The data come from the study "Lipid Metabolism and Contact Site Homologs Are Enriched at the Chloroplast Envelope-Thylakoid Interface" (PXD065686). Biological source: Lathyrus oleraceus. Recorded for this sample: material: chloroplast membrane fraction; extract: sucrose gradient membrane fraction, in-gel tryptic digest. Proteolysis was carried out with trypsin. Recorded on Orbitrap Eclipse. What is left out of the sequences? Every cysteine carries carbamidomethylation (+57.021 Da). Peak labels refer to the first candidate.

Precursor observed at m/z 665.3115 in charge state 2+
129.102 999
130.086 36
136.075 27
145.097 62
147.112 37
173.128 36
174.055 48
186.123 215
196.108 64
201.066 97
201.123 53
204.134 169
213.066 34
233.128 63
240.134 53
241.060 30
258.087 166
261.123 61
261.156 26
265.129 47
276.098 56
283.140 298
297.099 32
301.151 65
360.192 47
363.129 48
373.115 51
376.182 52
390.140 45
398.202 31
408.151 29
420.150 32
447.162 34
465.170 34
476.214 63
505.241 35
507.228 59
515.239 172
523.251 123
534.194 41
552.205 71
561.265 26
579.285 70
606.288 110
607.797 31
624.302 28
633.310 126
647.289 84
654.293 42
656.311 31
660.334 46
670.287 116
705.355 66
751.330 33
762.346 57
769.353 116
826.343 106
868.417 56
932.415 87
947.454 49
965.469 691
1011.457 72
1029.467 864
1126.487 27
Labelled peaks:
  129.102 y1-H2O
  1029.467 y9
  965.469 y9-CH4SO
  283.140 b3-H2O
  186.123 y2-H2O
  515.239 y9++
  204.134 y2
  633.310 p-CH4SO++
  523.251 y5
  769.353 y7
  670.287 y6
  606.288 y6-CH4SO
  932.415 y8
  1011.457 b9
  579.285 y10++
  705.355 y7-CH4SO
  301.151 b3
  507.228 int PYVM[+15.9949]
  868.417 y8-CH4SO
  376.182 y4
  947.454 b9-CH4SO
  360.192 int PYV
  660.334 b6
  654.293 int PYVM[+15.9949]F
  147.112 y1
  130.086 y1-NH3
  505.241 y5-H2O
  656.311 p-H2O++
  398.202 b4
  607.797 y11++
  136.075 immonium Y
  1126.487 b10
  561.265 b5
Peptide call: DGKPYVM[+15.9949]FGDGK
Conf.: near certain
Other contenders: n/a
Molecular formula: C59H88N14O19S
Monoisotopic mass: 1328.6071 Da
Error: +1.0 ppm
Backbone bonds with an ion: 11 of 11
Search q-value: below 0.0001
Taxon: Pisum sativum